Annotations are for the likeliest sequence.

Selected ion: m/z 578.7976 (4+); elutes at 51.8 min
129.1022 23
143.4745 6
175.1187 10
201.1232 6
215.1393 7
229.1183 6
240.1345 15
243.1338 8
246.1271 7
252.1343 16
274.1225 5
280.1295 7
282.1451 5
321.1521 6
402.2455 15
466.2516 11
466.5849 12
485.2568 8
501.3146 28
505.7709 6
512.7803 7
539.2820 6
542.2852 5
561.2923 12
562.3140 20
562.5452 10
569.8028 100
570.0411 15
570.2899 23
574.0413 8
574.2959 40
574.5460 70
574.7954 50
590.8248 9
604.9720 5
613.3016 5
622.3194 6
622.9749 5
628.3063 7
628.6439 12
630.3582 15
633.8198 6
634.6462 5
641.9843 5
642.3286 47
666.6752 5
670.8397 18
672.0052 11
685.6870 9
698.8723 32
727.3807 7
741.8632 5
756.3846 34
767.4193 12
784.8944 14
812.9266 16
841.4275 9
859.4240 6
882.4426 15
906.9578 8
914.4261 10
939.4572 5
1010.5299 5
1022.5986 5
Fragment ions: 175.1187 is y1+, 201.1232 is LD-CO internal, 229.1183 is LD internal, 240.1345 is b2-H2O+, 246.1271 is LC[Carbamidomethyl]-CO internal, 274.1225 is LC[Carbamidomethyl] internal, 402.2455 is y3+, 466.2516 is y11+++, 466.5849 is y11+++ iso1, 501.3146 is y4+, 505.7709 is y8++, 539.2820 is b4-H2O+, 542.2852 is y13+++, 562.3140 is y9++, 574.2959 is precursor-H2O++++, 574.5460 is precursor-NH3++++, 574.7954 is precursor-NH3++++ iso1, 630.3582 is y5+, 633.8198 is y10-NH3++, 642.3286 is y10++, 685.6870 is y16+++, 698.8723 is y11++, 756.3846 is y12++, 767.4193 is y6+, 812.9266 is y13++, 882.4426 is y7+, 1010.5299 is y8+
Potential peptides:
#1 EKIE[Carbamidomethyl]MLDLC[Carbamidomethyl]LKDHEVNIR | 0.25
#2 EKIEMLD[Carbamidomethyl]LC[Carbamidomethyl]LKDHEVNIR | 0.25
#3 EKIEM[Carbamidomethyl]LDLC[Carbamidomethyl]LKDHEVNIR | 0.10
Localization is not certain.
Precursor neutral mass: 2311.161 Da

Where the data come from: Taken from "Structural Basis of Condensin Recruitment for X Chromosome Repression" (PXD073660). The sample was sourced from Caenorhabditis elegans. The study asks how the C. elegans dosage compensation condensin IDC is recruited to the X chromosomes and identifies SDC-3 as an adaptor binding the DPY-27 elbow. Purified recombinant condensin IDC subcomplexes and SDC-3 fragments were cross-linked with BS3 and analysed by cross-linking mass spectrometry to support cryo-EM structural modelling. Experimental condition: treatment: BS3 cross-linking; dose: 0.5 mM BS3; extract: in-gel trypsin digest of cross-linked bands. The proteins underwent trypsin digestion. Source instrument: Orbitrap Ascend.